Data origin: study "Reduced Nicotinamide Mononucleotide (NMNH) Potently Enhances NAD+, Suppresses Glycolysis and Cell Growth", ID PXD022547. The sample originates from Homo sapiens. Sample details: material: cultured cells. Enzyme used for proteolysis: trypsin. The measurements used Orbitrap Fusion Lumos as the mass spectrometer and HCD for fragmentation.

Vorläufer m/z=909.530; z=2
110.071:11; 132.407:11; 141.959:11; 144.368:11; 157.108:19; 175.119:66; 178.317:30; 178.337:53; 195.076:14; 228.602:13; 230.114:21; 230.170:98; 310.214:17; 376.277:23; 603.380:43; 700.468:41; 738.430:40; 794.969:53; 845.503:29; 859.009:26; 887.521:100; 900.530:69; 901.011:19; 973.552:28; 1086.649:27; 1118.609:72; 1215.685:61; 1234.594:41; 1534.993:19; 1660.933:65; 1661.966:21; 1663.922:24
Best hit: TQLK[TMT6plex]GSELEITLTR
P(correct): 0.99
Runners-up: none
Modified residues: a TMT 6/10/11-plex tag on K4 | Chemical formula: C76[13C]4H141N20[15N]O26 | Share of listed intensity explained: 60% | Species: Homo sapiens | Measured neutral mass: 1817.045 Da | Order taken from the database: G5-E7, I10-T13
Peak identities: y(1)-H2O = 157.108, y(1) = 175.119, b(2) = 230.114, cleaved tag = 230.170, y(5) = 603.380, b(4) = 700.468, y(11)^2+ = 738.430, y(12)^2+ = 794.969, y(7) = 845.503, y(13)^2+ = 859.009, p-H2O^2+ = 900.530, p-NH3^2+ = 901.011, b(7) = 973.552, b(8) = 1086.649, y(10) = 1118.609, b(9) = 1215.685